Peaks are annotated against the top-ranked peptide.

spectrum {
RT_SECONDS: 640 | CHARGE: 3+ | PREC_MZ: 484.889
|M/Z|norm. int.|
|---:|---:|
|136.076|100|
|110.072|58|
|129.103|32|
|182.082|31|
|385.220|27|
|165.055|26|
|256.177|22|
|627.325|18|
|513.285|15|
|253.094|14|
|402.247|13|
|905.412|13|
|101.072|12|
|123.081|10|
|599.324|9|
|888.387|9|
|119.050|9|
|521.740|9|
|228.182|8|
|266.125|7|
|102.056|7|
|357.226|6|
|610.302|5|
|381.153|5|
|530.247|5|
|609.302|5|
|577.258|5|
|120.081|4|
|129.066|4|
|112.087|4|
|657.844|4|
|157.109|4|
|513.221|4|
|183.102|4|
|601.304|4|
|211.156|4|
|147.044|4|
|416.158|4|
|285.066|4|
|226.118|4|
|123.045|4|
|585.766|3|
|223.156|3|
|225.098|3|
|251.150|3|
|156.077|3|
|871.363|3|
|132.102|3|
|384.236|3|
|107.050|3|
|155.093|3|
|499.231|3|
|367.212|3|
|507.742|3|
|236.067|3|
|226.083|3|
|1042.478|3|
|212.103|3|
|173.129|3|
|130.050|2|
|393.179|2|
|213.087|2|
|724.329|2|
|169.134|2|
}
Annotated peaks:
ion	m/z
y1	182.082
b2	256.177
b3	385.220
b4	513.285
b5	627.325
b7	905.412
b8	1042.478
b8^2+	521.740
b9^2+	585.766
y3-H2O	393.179
b3-H2O	367.212
b5-NH3	610.302
b7-NH3	888.387
b8-NH3^2+	513.221
b9-NH3^2+	577.258
a2	228.182
a3	357.226
a5	599.324
DH-CO internal	225.098
DH internal	253.094
HQ internal	266.125
DHQ internal	381.153
YDH internal	416.158
immonium Q	101.072
immonium E	102.056
immonium H	110.072
immonium R-NH3	112.087
immonium Y	136.076
Candidates:
#1 RVEQNYDHQTY	99%
Mods: none | Share of listed intensity explained: 68% | Precursor neutral mass: 1451.645 Da | Specificity: one end was not made by the enzyme | Order not fixed by the main ion series: R1-V2, Y6-D7

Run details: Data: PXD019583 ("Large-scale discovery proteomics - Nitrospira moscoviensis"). In terms of species, the sample is from Nitrospira moscoviensis. The sample: strain: M-1; genome: NZ_CP011801.1; material: cells; medium: NOB mineral salts medium with nitrite; setting: membrane bioreactor, steady state; extract: membrane protein fraction (DDM solubilised). The protease here was chymotrypsin. Note that the instrument was Q Exactive.